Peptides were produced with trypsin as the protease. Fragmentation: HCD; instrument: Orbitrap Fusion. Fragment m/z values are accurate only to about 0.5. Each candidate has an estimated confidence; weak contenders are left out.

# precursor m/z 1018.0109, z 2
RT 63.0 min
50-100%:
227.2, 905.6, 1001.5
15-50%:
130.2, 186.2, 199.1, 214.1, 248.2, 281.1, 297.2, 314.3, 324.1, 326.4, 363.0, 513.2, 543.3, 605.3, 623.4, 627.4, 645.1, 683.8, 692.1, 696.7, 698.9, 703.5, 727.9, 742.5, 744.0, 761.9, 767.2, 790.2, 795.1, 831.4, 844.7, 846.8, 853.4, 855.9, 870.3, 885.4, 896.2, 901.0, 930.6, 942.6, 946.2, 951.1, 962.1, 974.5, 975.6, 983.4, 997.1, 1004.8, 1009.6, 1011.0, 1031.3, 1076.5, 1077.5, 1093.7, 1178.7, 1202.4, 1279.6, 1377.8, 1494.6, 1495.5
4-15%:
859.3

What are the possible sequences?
{"ILVNTSETTNMAHFIDTK": "very high, 99%"}

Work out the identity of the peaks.
y(2): 248.2
y(5): 623.4
y(7): 831.4
y(9): 1076.5
y(13): 1494.6
y(15) 2+: 855.9
b(2): 227.2
b(3): 326.4
y(5)-H2O: 605.3
y(6)-H2O: 742.5
y(16)-H2O 2+: 896.2
a(2): 199.1
a(5): 513.2
y(13) isotope: 1495.5